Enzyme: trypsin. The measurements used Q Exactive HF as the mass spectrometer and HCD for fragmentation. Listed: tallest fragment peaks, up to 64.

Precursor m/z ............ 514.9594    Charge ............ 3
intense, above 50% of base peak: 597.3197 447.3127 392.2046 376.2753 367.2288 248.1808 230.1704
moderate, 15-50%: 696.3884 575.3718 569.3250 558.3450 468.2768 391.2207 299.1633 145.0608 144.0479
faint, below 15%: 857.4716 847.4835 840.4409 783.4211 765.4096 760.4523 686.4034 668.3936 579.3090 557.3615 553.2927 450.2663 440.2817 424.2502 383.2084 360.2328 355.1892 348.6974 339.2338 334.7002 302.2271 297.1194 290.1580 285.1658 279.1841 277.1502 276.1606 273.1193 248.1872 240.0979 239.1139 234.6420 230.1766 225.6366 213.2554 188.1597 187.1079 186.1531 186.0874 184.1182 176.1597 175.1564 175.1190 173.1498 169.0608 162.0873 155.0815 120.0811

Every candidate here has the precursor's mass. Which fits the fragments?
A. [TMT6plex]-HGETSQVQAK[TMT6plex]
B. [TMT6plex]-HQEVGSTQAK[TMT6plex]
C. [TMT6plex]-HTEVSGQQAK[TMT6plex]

The answer is C. Matched fragment ions of the b and y series: 8 for A, 5 for B and 16 for C.

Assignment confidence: 99%
Interpreted peaks:
376.2753  y1
447.3127  y2
575.3718  y3
760.4523  y5
847.4835  y6
424.2502  y6^2
367.2288  b1
184.1182  b1^2
468.2768  b2
234.6420  b2^2
597.3197  b3
299.1633  b3^2
696.3884  b4
348.6974  b4^2
783.4211  b5
840.4409  b6
557.3615  y3-H2O
558.3450  y3-NH3
686.4034  y4-NH3
450.2663  b2-H2O
225.6366  b2-H2O^2
579.3090  b3-H2O
290.1580  b3-H2O^2
765.4096  b5-H2O
383.2084  b5-H2O^2
339.2338  a1
440.2817  a2
569.3250  a3
668.3936  a4
145.0608  internal SG
186.0874  internal GQ
187.1079  internal VS
273.1193  internal SGQ
230.1704  cleaved tag